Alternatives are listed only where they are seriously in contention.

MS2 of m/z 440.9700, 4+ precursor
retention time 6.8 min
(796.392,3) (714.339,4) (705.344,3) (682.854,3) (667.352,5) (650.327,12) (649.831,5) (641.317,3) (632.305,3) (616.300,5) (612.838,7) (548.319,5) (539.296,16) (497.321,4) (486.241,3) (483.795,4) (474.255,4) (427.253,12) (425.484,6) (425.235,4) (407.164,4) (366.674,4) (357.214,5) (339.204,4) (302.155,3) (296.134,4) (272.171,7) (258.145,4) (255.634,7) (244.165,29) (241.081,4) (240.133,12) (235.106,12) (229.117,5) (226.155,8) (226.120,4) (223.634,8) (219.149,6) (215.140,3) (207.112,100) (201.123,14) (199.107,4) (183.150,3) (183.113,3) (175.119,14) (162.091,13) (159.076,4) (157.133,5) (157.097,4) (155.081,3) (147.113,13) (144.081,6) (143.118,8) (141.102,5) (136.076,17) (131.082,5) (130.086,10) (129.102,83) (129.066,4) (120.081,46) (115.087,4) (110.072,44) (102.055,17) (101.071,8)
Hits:
#1 SFVEKVM(+15.99)QEQGTHPK | 99%
Modifications: oxidation on M7; Theoretical neutral mass: 1759.8563 Da; Bonds covered: 8 of 14; Source protein: Myosin-9 (MYH9, P35579); Taxon: Homo sapiens; Measured neutral mass: 1759.851 Da; Order not shown by the fragments: S1-F2, K5-Q8, G11-H13
Matched peaks: Imm-Q (101.07), Imm-E (102.06), Imm-H (110.07), Imm-F (120.08), y1-H2O (129.10), y1-NH3 (130.09), int(GT-CO) (131.08), y1 (147.11), int(GT) (159.08), int(VE-CO) (201.12), a2 (207.11), y2-H2O (226.16), int(VE) (229.12), b2 (235.11), int(EK-H2O) (240.13), y2 (244.17), int(EK) (258.15), int(GTH) (296.13), int(VEK-H2O) (339.20), int(VEK) (357.21), y5 (539.30), y11-NH3^2+ (641.32), y11^2+ (649.83), y6-NH3 (650.33), y6 (667.35), y12-H2O^2+ (705.34), y12^2+ (714.34), y7 (796.39)

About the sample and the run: Sample: Homo sapiens. Experimental condition: material: peripheral blood mononuclear cells; treatment: untreated control; extract: cytoplasmic proteins; method: LC-MS/MS, Q Exactive. Enzymatic digestion was performed using trypsin. The data were collected using HCD fragmentation.